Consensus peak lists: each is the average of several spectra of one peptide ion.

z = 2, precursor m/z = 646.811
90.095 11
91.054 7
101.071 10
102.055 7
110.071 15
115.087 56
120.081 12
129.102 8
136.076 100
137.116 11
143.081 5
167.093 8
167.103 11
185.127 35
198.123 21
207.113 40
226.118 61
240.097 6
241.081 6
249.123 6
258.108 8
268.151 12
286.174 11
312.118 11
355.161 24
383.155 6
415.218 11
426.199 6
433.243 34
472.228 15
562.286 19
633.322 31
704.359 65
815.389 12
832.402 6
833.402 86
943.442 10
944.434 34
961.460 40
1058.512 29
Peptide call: AYPQEAAEFTR(+10.01)
Chance of being right: 0.99
Theoretical neutral mass: 1291.6072 Da; Bonds covered: 9 of 10; From protein: Transketolase 1 (tktA, P27302); Location: 317-327; Taxon: Escherichia coli
Identified fragments: imm(Q) = 101.071 | imm(E) = 102.055 | internal AA-CO = 115.087 | imm(F) = 120.081 | imm(Y) = 136.076 | internal AA = 143.081 | y1 = 185.127 | internal PQ-CO = 198.123 | a2 = 207.113 | internal PQ = 226.118 | internal QE-H2O = 240.097 | internal FT = 249.123 | internal QE = 258.108 | y2 = 286.174 | internal PQE = 355.161 | internal PQEA = 426.199 | y3 = 433.243 | y8-H2O 2+ = 472.228 | y4 = 562.286 | y5 = 633.322 | y6 = 704.359 | y7-H2O = 815.389 | y7 = 833.402 | y8-H2O = 943.442 | y8-NH3 = 944.434 | y8 = 961.460 | y9 = 1058.512

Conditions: The material is from Escherichia coli. The method of fragmentation was HCD.